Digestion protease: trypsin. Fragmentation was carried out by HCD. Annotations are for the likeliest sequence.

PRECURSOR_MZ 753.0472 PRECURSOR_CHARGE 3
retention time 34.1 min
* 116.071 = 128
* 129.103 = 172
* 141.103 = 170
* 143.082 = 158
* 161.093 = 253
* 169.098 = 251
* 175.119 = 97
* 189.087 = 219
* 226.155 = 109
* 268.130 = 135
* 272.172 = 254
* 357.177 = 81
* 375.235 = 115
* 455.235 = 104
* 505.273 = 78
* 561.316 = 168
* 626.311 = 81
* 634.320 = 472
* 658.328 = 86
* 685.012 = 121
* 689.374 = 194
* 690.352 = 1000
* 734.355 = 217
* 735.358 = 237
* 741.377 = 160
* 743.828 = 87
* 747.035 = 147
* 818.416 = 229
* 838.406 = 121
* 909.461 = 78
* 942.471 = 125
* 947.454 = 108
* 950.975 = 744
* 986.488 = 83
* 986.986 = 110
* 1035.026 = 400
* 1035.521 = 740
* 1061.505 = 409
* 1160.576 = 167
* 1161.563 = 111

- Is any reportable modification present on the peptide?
  None to report.

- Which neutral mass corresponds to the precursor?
  2256.120 Da, calculated as (m/z − 1.00728) × 3.

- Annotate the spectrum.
  141.103: int(PA-CO)
161.093: a2
169.098: int(PA)
175.119: y1
189.087: b2
226.155: int(PK)
268.130: b3-H2O
357.177: b4
375.235: y3
561.316: y4
689.374: y5
690.352: y17^3+
741.377: int(PKEEEK)
747.035: prec-H2O^3+
818.416: y6
838.406: y13^2+
942.471: y15-NH3^2+
947.454: y7
950.975: y15^2+
986.488: y16^2+
986.986: y16^2+ iso1
1035.026: y17^2+
1035.521: y17^2+ iso1
1061.505: y8
1160.576: y9

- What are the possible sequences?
  STPAPKEEEKVNEEQWSLR
Posterior probability: 99%